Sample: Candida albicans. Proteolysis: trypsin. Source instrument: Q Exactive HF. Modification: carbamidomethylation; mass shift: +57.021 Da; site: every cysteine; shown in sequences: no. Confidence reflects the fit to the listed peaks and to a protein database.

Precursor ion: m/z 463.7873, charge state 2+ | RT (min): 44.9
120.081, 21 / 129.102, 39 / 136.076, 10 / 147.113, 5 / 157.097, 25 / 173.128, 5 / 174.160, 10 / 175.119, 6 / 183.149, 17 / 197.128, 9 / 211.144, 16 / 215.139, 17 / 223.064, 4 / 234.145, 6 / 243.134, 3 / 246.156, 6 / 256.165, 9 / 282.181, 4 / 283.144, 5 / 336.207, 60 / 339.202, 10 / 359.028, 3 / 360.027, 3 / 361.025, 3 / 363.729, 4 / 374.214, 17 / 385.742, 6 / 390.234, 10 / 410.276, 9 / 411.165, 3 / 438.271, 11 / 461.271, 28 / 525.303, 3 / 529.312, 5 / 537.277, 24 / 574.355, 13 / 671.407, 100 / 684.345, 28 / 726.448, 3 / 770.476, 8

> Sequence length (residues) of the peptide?
It has 10 residues.

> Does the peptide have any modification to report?
The answer is no.

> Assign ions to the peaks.
ion	m/z
y(1) +K	147.11
y(2) +S	234.15
y(4) +GV	390.23
y(5) +A	461.27
y(6) +I	574.36
y(7) +P	671.41
y(7)^2+	336.21
y(8) +V	770.48
y(8)^2+	385.74
b(2) +GV	157.10
b(3) +V	256.17
a(2)	129.10
PI-CO internal	183.15
VP internal	197.13
PI internal	211.14
PIA internal	282.18
PIAG internal	339.20
PIAGV internal	438.27
PIAGVS internal	525.30

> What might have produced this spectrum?
GVVPIAGVSK
Probability: 99%

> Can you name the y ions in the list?
y1, y2, y4, y5, y6, y7 and y8.